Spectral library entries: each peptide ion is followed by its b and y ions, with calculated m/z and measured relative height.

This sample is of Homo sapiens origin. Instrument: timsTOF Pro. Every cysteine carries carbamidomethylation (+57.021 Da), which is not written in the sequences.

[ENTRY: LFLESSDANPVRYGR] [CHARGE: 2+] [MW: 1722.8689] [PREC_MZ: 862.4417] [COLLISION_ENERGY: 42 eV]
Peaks
261.160(10000) <b2+>
374.244(2917) <b3+>
395.204(6387) <y3+>
932.506(5835) <y8+>
1074.510(4583) <b10+>
1350.640(3611) <y12+>

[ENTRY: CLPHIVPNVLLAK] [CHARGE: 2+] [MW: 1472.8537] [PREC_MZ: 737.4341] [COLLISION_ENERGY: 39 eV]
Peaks
218.150(10000) <y2+>
274.122(5630) <b2+>
331.234(6553) <y3+>
371.175(5630) <b3+>
444.318(3218) <y4+>
508.234(4712) <b4+>
621.318(8506) <b5+>
657.429(8853) <y6+>
720.386(9312) <b6+>
754.482(5518) <y7+>
817.439(3103) <b7+>
853.551(10000) <y8+>
931.482(1265) <b8+>
966.635(2529) <y9+>
1030.550(2874) <b9+>
1103.693(5630) <y10+>
1143.634(1149) <b10+>
1200.746(7817) <y11+>
1327.755(1149) <b12+>

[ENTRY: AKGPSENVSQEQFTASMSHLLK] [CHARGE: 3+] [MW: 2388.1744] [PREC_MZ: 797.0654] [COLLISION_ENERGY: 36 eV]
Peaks
260.197(2134) <y2+>
373.281(5532) <y3+>
392.203(6133) <b8++>
408.226(3267) <y7++>
435.719(4067) <b9++>
441.246(1400) <b5+>
443.744(3733) <y8++>
494.268(3601) <y9++>
499.749(3066) <b10++>
510.340(4866) <y4+>
564.270(6401) <b11++>
567.802(5332) <y10++>
570.288(3467) <b6+>
597.372(4268) <y5+>
628.299(4268) <b12++>
631.832(6201) <y11++>
684.331(5732) <b7+>
696.353(2600) <y12++>
701.833(5269) <b13++>
728.412(800) <y6+>
752.357(6333) <b14++>
760.382(3201) <y13++>
783.400(3401) <b8+>
787.876(5532) <b15++>
803.898(3267) <y14++>
815.444(5601) <y7+>
831.392(800) <b16++>
853.433(1600) <y15++>
870.432(1400) <b9+>
886.482(10000) <y8+>
940.428(1600) <b18++>
987.529(8999) <y9+>
998.490(3601) <b10+>
1008.958(2534) <b19++>
1018.491(1466) <y18++>
1065.500(2400) <b20++>
1067.018(733) <y19++>
1095.528(1666) <y20++>
1122.042(2467) <b21++>
1127.533(3132) <b11+>
1134.598(3333) <y10+>
1159.576(4468) <y21++>
1255.591(733) <b12+>
1262.656(667) <y11+>
1391.699(2734) <y12+>

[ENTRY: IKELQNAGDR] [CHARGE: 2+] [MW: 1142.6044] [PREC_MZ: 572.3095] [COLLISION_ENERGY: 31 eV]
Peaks
242.186(675) <b2+>
290.146(2271) <y2+>
347.167(3435) <y3+>
371.229(8403) <b3+>
418.204(3374) <y4+>
532.247(4478) <y5+>
612.372(3557) <b5+>
660.306(7671) <y6+>
726.414(4968) <b6+>
773.390(10000) <y7+>
902.433(8833) <y8+>
969.500(1533) <b9+>
1030.528(2086) <y9+>

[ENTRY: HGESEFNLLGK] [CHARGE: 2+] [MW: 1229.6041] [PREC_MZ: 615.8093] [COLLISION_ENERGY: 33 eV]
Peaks
195.088(6924) <b2+>
204.134(846) <y2+>
317.218(7461) <y3+>
324.130(6230) <b3+>
411.162(3462) <b4+>
430.302(3691) <y4+>
540.205(8076) <b5+>
544.345(1769) <y5+>
687.273(5771) <b6+>
691.414(846) <y6+>
801.316(10000) <b7+>
820.456(769) <y7+>
907.488(3770) <y8+>
914.400(5078) <b8+>
1027.484(4692) <b9+>
1084.506(1846) <b10+>
1093.552(2769) <y10+>

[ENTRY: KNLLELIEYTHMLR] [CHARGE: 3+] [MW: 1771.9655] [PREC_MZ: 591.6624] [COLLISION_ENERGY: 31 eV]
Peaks
243.145(8740) <b2+>
278.655(7656) <y4++>
288.203(4504) <y2+>
299.682(4055) <b5++>
329.179(5317) <y5++>
356.224(2343) <b6++>
356.229(3423) <b3+>
410.710(4685) <y6++>
419.243(3694) <y3+>
469.313(10000) <b4+>
475.232(3604) <y7++>
531.774(2072) <y8++>
556.302(5225) <y4+>
588.316(4055) <y9++>
598.356(6309) <b5+>
652.837(6396) <y10++>
657.350(7207) <y5+>
709.379(8921) <y11++>
711.440(8018) <b6+>
743.392(901) <b12++>
765.921(2252) <y12++>
820.413(1982) <y6+>
822.943(5225) <y13++>
824.524(4324) <b7+>
949.456(4233) <y7+>
953.567(5405) <b8+>
1062.540(5586) <y8+>
1304.667(3604) <y10+>
1417.751(4866) <y11+>

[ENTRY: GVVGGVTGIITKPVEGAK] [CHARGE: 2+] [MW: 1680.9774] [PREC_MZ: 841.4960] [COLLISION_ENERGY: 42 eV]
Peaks
275.171(4246) <y3+>
313.187(2534) <b4+>
370.208(5205) <b5+>
404.214(2534) <y4+>
469.277(10000) <b6+>
503.282(3013) <y5+>
570.325(3904) <b7+>
600.335(9727) <y6+>
627.346(5000) <b8+>
728.430(2671) <y7+>
740.430(3152) <b9+>
829.478(6094) <y8+>
853.514(822) <b10+>
942.562(753) <y9+>
954.562(2808) <b11+>
1055.646(1918) <y10+>
1082.657(3152) <b12+>
1112.667(2808) <y11+>
1213.715(4385) <y12+>
1312.783(2739) <y13+>
1426.826(1713) <y15+>
1535.879(685) <b17+>

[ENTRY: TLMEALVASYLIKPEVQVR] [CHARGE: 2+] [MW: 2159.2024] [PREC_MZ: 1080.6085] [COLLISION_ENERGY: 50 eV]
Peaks
215.139(1755) <b2+>
274.187(3054) <y2+>
346.180(9849) <b3+>
402.246(3281) <y3+>
475.222(3206) <b4+>
501.314(4351) <y4+>
546.259(5952) <b5+>
630.357(3970) <y5+>
659.343(3970) <b6+>
727.410(10000) <y6+>
758.412(3435) <b7+>
829.449(3435) <b8+>
855.505(6411) <y7+>
916.481(916) <b9+>
968.589(3894) <y8+>
1079.544(2976) <b10+>
1244.736(3816) <y10+>
1305.712(1603) <b12+>
1331.768(1680) <y11+>
1402.805(5190) <y12+>

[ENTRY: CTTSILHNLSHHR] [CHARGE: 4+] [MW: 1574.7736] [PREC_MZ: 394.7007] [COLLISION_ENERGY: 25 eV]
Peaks
262.086(5273) <b2+>
312.178(6279) <y2+>
363.133(3643) <b3+>
407.200(5039) <b7++>
449.237(4419) <y3+>
450.731(2015) <y7++>
507.273(6587) <y8++>
536.269(5815) <y4+>
563.815(3333) <y9++>
607.331(2947) <y10++>
649.353(4961) <y5+>
657.855(5425) <y11++>
763.396(10000) <y6+>
900.455(4031) <y7+>
1013.539(1860) <y8+>

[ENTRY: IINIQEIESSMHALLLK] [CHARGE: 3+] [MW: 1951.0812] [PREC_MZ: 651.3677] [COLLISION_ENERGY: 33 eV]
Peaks
227.175(7822) <b2+>
260.197(6040) <y2+>
341.218(6436) <b3+>
373.281(6733) <y3+>
454.302(5146) <b4+>
486.365(3069) <y4+>
500.286(1980) <y9++>
557.402(10000) <y5+>
564.808(3862) <y10++>
582.361(990) <b5+>
621.350(3367) <y11++>
685.871(4753) <y12++>
694.461(5742) <y6+>
733.869(2773) <b13++>
749.900(4456) <y13++>
790.411(10000) <b14++>
806.442(6929) <y14++>
825.502(2971) <y7+>
846.953(4456) <b15++>
863.464(4060) <y15++>
912.534(3464) <y8+>
920.006(7031) <y16++>
999.566(6040) <y9+>
1128.608(3960) <y10+>
1241.692(6138) <y11+>
1370.735(1089) <y12+>
1498.793(3564) <y13+>

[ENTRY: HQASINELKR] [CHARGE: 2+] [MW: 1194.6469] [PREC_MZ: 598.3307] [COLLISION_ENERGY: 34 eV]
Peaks
266.125(7812) <b2+>
337.162(3953) <b3+>
416.298(2976) <y3+>
424.194(2233) <b4+>
537.278(2744) <b5+>
545.341(3303) <y4+>
651.321(512) <b6+>
659.383(1024) <y5+>
772.468(1163) <y6+>
859.500(3582) <y7+>
893.448(1488) <b8+>
930.537(10000) <y8+>
1058.595(1860) <y9+>